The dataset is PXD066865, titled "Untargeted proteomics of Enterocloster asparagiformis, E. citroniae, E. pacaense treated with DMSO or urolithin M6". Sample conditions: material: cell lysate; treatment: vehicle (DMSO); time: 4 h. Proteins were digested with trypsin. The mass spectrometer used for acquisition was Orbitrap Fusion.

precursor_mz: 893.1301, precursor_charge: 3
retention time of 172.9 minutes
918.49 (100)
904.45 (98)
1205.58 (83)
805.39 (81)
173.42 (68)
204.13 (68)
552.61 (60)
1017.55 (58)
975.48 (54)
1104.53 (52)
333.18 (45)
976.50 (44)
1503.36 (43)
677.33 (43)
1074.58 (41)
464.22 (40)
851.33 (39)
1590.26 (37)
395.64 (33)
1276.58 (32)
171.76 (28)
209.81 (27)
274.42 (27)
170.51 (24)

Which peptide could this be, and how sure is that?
{"KVGEDIYIVGVDALTEAVQNVMEGK": "99%"}

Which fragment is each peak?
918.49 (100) [b8]
904.45 (98) [y8]
1205.58 (83) [y11]
805.39 (81) [y7]
173.42 (68) [?]
204.13 (68) [y2]
552.61 (60) [?]
1017.55 (58) [b9]
975.48 (54) [y9]
1104.53 (52) [y10]
333.18 (45) [y3]
976.50 (44) [?]
1503.36 (43) [?]
677.33 (43) [y6]
1074.58 (41) [b10]
464.22 (40) [y4]
851.33 (39) [?]
1590.26 (37) [?]
395.64 (33) [?]
1276.58 (32) [?]
171.76 (28) [?]
209.81 (27) [?]
274.42 (27) [?]
170.51 (24) [?]

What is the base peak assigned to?
m/z 918.49 represents b8, namely the first 8 residues (KVGEDIYI), charge 1+.